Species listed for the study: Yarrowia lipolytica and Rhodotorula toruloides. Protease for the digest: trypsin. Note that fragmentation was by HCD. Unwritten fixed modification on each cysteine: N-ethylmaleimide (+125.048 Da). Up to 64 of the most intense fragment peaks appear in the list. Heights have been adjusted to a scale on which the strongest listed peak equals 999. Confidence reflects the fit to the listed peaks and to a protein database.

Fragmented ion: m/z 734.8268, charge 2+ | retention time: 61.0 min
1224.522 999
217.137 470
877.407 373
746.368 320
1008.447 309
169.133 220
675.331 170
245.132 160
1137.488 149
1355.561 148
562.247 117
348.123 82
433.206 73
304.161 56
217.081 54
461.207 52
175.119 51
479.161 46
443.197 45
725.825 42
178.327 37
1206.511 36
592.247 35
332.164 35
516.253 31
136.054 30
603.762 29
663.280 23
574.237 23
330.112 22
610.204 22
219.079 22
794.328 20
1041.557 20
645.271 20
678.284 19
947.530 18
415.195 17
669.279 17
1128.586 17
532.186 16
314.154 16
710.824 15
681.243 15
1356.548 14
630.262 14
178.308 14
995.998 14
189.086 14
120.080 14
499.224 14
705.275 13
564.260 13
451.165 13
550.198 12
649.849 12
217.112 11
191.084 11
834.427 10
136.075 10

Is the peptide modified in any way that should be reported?
No reportable modification.

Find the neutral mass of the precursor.
In daltons, 1467.639, from (m/z − 1.00728) × 2.

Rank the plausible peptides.
IMSEMMALEEER
Probability: 99%
Other possibilities: -

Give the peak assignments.
1224.522 [y10], 217.137 [a2], 877.407 [y7], 746.368 [y6], 1008.447 [y8], 675.331 [y5], 245.132 [b2], 1137.488 [y9], 1355.561 [y11], 562.247 [y4], 348.123 [MSE internal], 433.206 [y3], 304.161 [y2], 217.081 [SE internal], 461.207 [b4], 175.119 [y1], 479.161 [MSEM internal], 443.197 [b4-H2O], 725.825 [p-H2O^2], 1206.511 [y10-H2O], 592.247 [b5], 332.164 [b3], 603.762 [y10-H2O^2], 574.237 [b5-H2O], 330.112 [MSE-H2O internal], 219.079 [MS internal], 794.328 [b7], 678.284 [y11^2], 415.195 [y3-H2O], 669.279 [y11-H2O^2], 314.154 [b3-H2O], 189.086 [SE-CO internal], 705.275 [b6-H2O], 191.084 [MS-CO internal]

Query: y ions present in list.
y1, y2, y3, y4, y5, y6, y7, y8, y9, y10 and y11.